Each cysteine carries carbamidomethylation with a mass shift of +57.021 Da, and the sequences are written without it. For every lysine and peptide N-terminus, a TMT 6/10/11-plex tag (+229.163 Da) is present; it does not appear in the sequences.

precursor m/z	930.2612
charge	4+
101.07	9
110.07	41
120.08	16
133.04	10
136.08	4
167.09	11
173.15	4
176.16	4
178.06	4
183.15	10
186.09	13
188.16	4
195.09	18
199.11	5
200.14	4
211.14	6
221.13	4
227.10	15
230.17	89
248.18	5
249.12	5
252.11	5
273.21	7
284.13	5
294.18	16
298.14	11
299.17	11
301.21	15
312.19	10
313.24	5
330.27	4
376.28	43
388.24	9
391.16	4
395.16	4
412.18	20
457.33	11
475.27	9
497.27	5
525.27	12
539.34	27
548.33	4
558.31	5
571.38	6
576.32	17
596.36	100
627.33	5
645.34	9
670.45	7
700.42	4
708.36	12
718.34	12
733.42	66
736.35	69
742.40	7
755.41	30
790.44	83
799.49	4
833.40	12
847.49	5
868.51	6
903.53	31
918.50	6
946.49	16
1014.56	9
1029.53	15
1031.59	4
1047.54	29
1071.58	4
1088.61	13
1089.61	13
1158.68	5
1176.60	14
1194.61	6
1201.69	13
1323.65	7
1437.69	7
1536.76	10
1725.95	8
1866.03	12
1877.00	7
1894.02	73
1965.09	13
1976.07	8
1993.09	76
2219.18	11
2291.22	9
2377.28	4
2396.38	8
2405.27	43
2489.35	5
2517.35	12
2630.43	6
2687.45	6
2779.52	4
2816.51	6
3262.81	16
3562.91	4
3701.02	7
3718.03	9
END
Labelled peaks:
376.28,y1
539.34,y2
596.36,y3
733.42,y4
790.44,y5
903.53,y6
1031.59,y7
1088.61,y8
1201.69,y9
1725.95,y14
301.21,b1
388.24,b2
475.27,b3
576.32,b4
736.35,b5
833.40,b6
946.49,b7
1047.54,b8
1194.61,b9
1323.65,b10
1437.69,b11
1536.76,b12
1894.02,b13
1993.09,b14
2219.18,b16
2517.35,b19
2630.43,b20
2687.45,b21
1014.56,y7-NH3
1071.58,y8-NH3
558.31,b4-H2O
718.34,b5-H2O
1029.53,b8-H2O
1176.60,b9-H2O
1877.00,b13-NH3
1976.07,b14-NH3
273.21,a1
548.33,a4
708.36,a5
918.50,a7
1866.03,a13
1965.09,a14
2489.35,a19
3718.03,parent
167.09,int(GH-CO)
183.15,int(PL-CO)
186.09,int(AN)
195.09,int(GH)
199.11,int(PE-CO)
211.14,int(PL)
221.13,int(TF-CO)
227.10,int(PE)
249.12,int(TF)
252.11,int(GHG)
294.18,int(PLT-H2O)
298.14,int(PEA)
299.17,int(ANI)
312.19,int(PLT)
391.16,int(FEN)
412.18,int(PEAN)
457.33,int(VK)
525.27,int(PEANI)
571.38,int(NVK)
670.45,int(NVKV)
700.42,int(ENVK)
101.07,imm(Q)
110.07,imm(H)
120.08,imm(F)
133.04,imm(C(cam))
136.08,imm(Y)
230.17,cleaved tag
1089.61,y8 isotope
Peptide call: ASSTCPLTFENVKVPEANILGQIGHGYK - 99%
Formula: C158[13C]12H272N39[15N]3O48S
Monoisotopic mass: 3717.0169 Da
Error: -0.3 ppm
Matched intensity: 86%
From protein: Short/branched chain specific acyl-CoA dehydrogenase, mitochondrial (ACADSB, P45954)
Location: 257-284
Taxon: Homo sapiens
Residues whose order the peaks leave open: P15-E16, A17-I19

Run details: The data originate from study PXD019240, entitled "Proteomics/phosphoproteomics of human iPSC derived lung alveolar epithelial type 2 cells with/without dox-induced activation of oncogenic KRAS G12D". Species sampled: Homo sapiens. Sample details: strain: iPSC line with NKX2-1 GFP and SFTPC tdTomato reporters; material: iPSC-derived alveolar epithelial type 2 cells; genotype: doxycycline-inducible KRAS G12D in AAVS1; extract: whole proteome; tmt mix: doxycycline vs vehicle. Protease for the digest: trypsin. The instrument was Q Exactive HF-X. Fragment peaks have been charge-reduced to 1+ wherever their charge could be determined.